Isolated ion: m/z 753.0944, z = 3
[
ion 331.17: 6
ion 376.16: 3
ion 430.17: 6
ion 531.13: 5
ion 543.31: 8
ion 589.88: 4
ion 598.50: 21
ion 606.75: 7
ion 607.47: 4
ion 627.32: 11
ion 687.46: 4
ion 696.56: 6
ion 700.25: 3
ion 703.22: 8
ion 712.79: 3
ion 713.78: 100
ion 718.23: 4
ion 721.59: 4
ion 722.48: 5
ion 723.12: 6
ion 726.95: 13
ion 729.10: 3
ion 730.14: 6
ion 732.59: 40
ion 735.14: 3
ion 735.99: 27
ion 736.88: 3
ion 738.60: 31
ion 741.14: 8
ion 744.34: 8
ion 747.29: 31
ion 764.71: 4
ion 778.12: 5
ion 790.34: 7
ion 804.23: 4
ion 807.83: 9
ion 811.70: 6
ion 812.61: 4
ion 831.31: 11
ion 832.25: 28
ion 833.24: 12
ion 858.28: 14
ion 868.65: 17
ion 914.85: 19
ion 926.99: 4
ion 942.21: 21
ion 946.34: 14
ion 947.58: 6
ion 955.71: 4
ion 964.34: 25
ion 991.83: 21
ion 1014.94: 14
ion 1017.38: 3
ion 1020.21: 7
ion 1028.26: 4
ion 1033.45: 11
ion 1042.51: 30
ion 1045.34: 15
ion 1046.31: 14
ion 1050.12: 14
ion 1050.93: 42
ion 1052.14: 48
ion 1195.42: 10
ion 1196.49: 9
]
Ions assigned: 831.31 y_7; 606.75 y_10++; 858.28 y_15++; 914.85 y_16++; 964.34 y_17++; 331.17 b_1; 430.17 b_2; 543.31 b_3; 703.22 b_4; 832.25 b_5; 946.34 b_7; 1045.34 b_8; 811.70 b_13++; 868.65 b_14++; 942.21 b_15++; 991.83 b_16++; 1042.51 b_17++; 713.78 b_11++ or y_13++; 1033.45 b_17-NH3++ or b_17-H2O++; 747.29 precursor-H2O+++; 833.24 b_5 isotope
Best candidate: (tmt)-TVLC(cam)EGGVPQRPVIFVTR
Assignment confidence: 0.99
Elemental formula: C98[13C]4H170N27[15N]O27S
Calculated mass: 2256.2615 Da
Mass error: -0.1 ppm
Matched intensity: 48%
Bonds covered: 13 of 17
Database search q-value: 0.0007
Protein's organism: Mus musculus
Residues whose order the peaks leave open: P9-R11, P12-V13

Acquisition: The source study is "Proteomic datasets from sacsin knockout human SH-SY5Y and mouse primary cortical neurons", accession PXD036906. Sample species: Mus musculus. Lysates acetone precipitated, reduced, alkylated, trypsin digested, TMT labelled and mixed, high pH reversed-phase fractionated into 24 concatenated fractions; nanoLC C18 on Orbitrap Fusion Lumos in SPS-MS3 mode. The protease used was trypsin. Peptides were fragmented with CID. MS2 resolution: low (0.5 m/z tolerance).